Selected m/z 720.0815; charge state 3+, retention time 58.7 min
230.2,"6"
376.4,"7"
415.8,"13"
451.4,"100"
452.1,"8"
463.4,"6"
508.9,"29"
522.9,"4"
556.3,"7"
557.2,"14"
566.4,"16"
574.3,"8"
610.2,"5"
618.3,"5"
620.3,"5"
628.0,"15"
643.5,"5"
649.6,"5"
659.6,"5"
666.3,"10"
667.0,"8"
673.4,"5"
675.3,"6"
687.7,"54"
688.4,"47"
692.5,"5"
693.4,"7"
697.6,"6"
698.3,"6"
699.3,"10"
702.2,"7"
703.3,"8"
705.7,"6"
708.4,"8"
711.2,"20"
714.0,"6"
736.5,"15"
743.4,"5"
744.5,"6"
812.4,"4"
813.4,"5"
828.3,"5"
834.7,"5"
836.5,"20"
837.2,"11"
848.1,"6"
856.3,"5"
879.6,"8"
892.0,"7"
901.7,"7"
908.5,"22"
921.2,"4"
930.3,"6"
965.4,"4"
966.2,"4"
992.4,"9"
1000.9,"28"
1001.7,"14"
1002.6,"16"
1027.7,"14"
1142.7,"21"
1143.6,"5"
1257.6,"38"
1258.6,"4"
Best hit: [TMT6plex]-IGSSLPQDDDAPK[TMT6plex]K[TMT6plex] (prob. 99%)
Modified residues: a TMT 6/10/11-plex tag on the N-terminus, a TMT 6/10/11-plex tag on K13 and a TMT 6/10/11-plex tag on K14
Molecular formula: C86[13C]12H163N20[15N]3O30
Error: -1.1 ppm
Explained intensity: 48%
Bonds covered: 10 of 13
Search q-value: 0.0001
Protein: Transforming acidic coiled-coil-containing protein 2 (TACC2, O95359)
Observed mass: 2157.223 Da
Marked peaks: y1 = 376.4; y3++ = 415.8; y4++ = 451.4; y5++ = 508.9; y6++ = 566.4; b4 = 574.3; y8++ = 688.4; y9++ = 736.5; y11++ = 836.5; b13++ = 892.0; y4 = 901.7; y13++ = 908.5; b8 = 1027.7; b9 = 1142.7; b9 isotope = 1143.6; b10 = 1257.6; b10 isotope = 1258.6

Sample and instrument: Sample from Homo sapiens. Proteins were cut into peptides with trypsin. The instrument in this experiment was Orbitrap Fusion Lumos; ions were fragmented by CID. Expect fragment mass errors of up to 0.5 m/z.